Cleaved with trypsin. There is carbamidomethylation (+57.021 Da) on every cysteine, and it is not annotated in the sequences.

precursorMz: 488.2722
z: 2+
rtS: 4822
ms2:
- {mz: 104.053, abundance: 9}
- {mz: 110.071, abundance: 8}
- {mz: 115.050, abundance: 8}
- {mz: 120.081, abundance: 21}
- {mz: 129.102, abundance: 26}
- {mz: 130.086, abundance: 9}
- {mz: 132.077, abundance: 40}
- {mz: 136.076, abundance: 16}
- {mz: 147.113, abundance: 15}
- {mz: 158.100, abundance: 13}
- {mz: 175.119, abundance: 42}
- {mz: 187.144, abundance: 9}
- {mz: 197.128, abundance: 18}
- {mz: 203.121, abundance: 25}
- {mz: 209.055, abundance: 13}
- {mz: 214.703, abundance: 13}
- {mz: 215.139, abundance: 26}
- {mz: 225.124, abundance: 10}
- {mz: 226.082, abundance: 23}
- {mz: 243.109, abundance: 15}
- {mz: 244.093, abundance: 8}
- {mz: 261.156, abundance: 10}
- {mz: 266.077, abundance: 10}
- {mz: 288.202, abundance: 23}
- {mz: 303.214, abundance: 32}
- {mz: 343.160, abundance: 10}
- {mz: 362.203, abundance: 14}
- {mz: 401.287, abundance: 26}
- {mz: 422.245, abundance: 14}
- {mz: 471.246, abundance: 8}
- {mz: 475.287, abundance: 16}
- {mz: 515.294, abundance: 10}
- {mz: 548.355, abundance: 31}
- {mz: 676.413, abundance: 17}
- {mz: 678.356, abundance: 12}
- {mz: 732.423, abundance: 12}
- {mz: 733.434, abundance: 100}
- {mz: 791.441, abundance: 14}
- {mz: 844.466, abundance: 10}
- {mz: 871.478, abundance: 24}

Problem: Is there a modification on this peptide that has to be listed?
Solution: Modifications to report: none.

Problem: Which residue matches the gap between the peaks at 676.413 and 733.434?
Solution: Difference 57.021, in line with glycine (G) (residue mass 57.021).

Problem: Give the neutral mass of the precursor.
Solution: It comes to 974.530 Da, via (m/z − 1.00728) × 2.

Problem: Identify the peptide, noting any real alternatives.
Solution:
  NQGQFLLR	confident

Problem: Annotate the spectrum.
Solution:
m/z 175.119: y1
m/z 288.202: y2
m/z 401.287: y3
m/z 548.355: y4
m/z 676.413: y5
m/z 733.434: y6
m/z 243.109: b2
m/z 844.466: y7-NH3
m/z 226.082: b2-NH3
m/z 120.081: imm. F

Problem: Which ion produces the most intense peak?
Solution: For m/z 733.434, the assignment is y6: the last 6 residues (GQFLLR), charge 1+.

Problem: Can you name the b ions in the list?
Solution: b2.

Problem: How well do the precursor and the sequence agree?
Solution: The error is +0.1 ppm, given a calculated m/z of 488.2722.

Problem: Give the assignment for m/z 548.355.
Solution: The signal at m/z 548.355 corresponds to y4, namely the last 4 residues (FLLR), charge 1+.